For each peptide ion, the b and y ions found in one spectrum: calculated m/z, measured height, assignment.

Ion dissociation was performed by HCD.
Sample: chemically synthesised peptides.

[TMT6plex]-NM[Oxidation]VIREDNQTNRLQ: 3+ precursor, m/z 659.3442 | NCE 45
147.076 76 y1
260.160 17 y2
344.213 100 b1
416.262 17 y3
430.255 8 b5 2+
491.249 33 b2
530.305 23 y4
552.289 22 b7 2+
590.317 21 b3
609.311 10 b8 2+
631.352 45 y5
693.858 8 y11 2+
743.392 18 y12 2+
759.411 27 y6
873.454 99 y7
988.481 18 y8
1117.523 22 y9

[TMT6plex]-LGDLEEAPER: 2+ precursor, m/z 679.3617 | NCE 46
175.119 74 y1
304.162 5 y2
343.254 15 b1
400.276 9 b2
401.214 20 y3
472.251 42 y4
515.303 100 b3
601.294 14 y5
628.387 25 b4
757.429 38 b5
843.421 21 y7
886.472 20 b6
957.509 2 b7
958.448 2 y8
1015.469 4 y9

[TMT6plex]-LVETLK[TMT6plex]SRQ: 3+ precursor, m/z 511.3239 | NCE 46
147.076 19 y1
303.178 7 y2
343.254 96 b1
390.210 14 y3
442.323 79 b2
481.303 8 y6 2+
545.825 5 y7 2+
571.365 100 b3
571.881 21 b6 2+
595.359 14 y8 2+
672.413 61 b4
747.467 6 y4
785.497 20 b5
860.552 7 y5
961.599 11 y6
1090.642 33 y7
1189.710 10 y8

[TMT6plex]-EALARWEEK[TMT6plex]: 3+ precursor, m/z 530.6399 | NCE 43
359.213 68 b1
376.276 87 y1
385.740 43 b5 2+
410.724 2 y4 2+
430.250 100 b2
478.779 3 b6 2+
488.774 3 y5 2+
505.318 65 y2
524.293 6 y6 2+
543.334 82 b3
580.835 6 y7 2+
607.822 11 b8 2+
614.371 34 b4
616.353 47 y8 2+
634.361 43 y3
770.472 1 b5
820.440 31 y4
1214.637 1 b8

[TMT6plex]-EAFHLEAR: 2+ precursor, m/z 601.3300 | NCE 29
175.119 26 y1
246.156 100 y2
357.692 15 b4 2+
359.213 16 b1
414.234 4 b5 2+
430.250 6 b2
478.756 30 b6 2+
514.274 15 b7 2+
577.318 14 b3
625.342 4 y5
714.377 24 b4
772.410 5 y6
827.461 11 b5
843.447 20 y7
956.504 78 b6
1027.541 14 b7

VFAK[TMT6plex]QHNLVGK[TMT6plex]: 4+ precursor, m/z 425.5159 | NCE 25
217.152 3 y2 2+
247.144 6 b2
266.686 1 y3 2+
338.223 2 b4 2+
352.205 5 b7 3+
376.276 9 y1
389.899 3 b8 3+
433.297 100 y2
448.779 3 y6 2+
470.782 4 b6 2+
484.973 40 y9 3+
512.809 1 y7 2+
527.803 28 b7 2+
532.366 19 y3
533.996 36 y10 3+
584.345 50 b8 2+
633.880 2 b9 2+
645.450 6 y4
759.493 4 y5
803.498 1 b5

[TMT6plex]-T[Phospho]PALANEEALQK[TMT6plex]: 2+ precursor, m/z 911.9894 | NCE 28
376.276 22 y1
411.184 100 b1
504.334 14 y2
579.274 6 b3
617.418 8 y3
688.456 12 y4
692.358 8 b4
706.901 5 y11 2+
763.395 4 b5
817.498 12 y5
877.438 2 b6
946.541 6 y6
1006.481 1 b7
1060.584 12 y7
1131.621 16 y8
1135.523 2 b8
1206.561 1 b9
1244.705 8 y9
1315.742 1 y10
1319.645 2 b10
1412.795 75 y11
1447.703 2 b11

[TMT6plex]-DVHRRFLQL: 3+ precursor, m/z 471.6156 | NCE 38
132.102 32 y1
260.160 6 y2
291.166 4 b3 2+
345.197 100 b1
369.216 6 b4 2+
416.761 2 y6 2+
444.266 18 b2
447.267 7 b5 2+
485.291 4 y7 2+
520.801 4 b6 2+
534.825 30 y8 2+
577.343 11 b7 2+
581.324 5 b3
676.414 5 y5
737.426 2 b4

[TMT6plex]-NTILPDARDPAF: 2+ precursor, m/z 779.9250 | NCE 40
166.086 3 y1
237.123 4 y2
334.176 16 y3
344.213 31 b1
445.261 55 b2
449.203 5 y4
555.827 10 b8 2+
558.345 60 b3
605.304 4 y5
613.341 24 b9 2+
671.429 56 b4
676.341 100 y6
791.368 2 y7
883.509 31 b6
888.421 17 y8
954.546 4 b7
1001.505 8 y9
1114.589 6 y10
1215.637 4 y11

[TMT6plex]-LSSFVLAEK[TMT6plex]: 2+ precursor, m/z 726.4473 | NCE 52
343.254 85 b1
376.276 52 y1
430.286 71 b2
505.318 14 y2
517.318 100 b3
576.355 16 y3
664.387 43 b4
689.440 7 y4
763.455 16 b5
876.539 4 b6

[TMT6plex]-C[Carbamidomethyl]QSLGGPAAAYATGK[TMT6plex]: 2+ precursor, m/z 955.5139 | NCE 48
376.276 20 y1
390.201 100 b1
433.297 26 y2
518.259 61 b2
534.345 17 y3
605.291 57 b3
605.382 8 y4
718.376 15 b4
768.445 4 y5
775.397 21 b5
832.418 30 b6
839.482 3 y6
910.520 2 y7
929.471 2 b7
1000.508 7 b8
1071.545 3 b9

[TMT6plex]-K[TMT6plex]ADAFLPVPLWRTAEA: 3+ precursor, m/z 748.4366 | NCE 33
294.218 1 b1 2+
329.736 1 b2 2+
387.250 44 b3 2+
422.768 16 b4 2+
472.253 14 y8 2+
496.302 64 b5 2+
547.283 2 y5
552.845 100 b6 2+
570.314 3 y10 2+
587.428 1 b1
601.371 21 b7 2+
626.856 2 y11 2+
650.905 27 b8 2+
733.363 6 y6
755.974 3 b10 2+
773.492 3 b3
844.529 2 b4
846.447 4 y7
943.500 52 y8
991.598 12 b5
1042.568 5 y9
1104.682 14 b6
1139.621 52 y10
1252.705 4 y11
1300.803 3 b8
1399.773 2 y12
1470.810 5 y13

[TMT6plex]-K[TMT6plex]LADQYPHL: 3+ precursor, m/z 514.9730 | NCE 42
269.161 10 y2
294.218 3 b1 2+
350.760 4 b2 2+
366.214 5 y3
386.278 7 b3 2+
443.792 100 b4 2+
507.821 69 b5 2+
587.428 1 b1
589.353 11 b6 2+
886.576 3 b4
1014.635 2 b5

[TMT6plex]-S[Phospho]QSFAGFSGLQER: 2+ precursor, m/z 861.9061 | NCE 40
175.119 100 y1
304.162 12 y2
432.220 12 y3
545.304 5 y4
612.259 3 b3
689.358 17 y6
759.328 3 b4
830.365 2 b5
836.426 7 y7
887.386 7 b6
893.448 23 y8
964.485 22 y9
1111.553 11 y10
1198.585 11 y11
1326.644 6 y12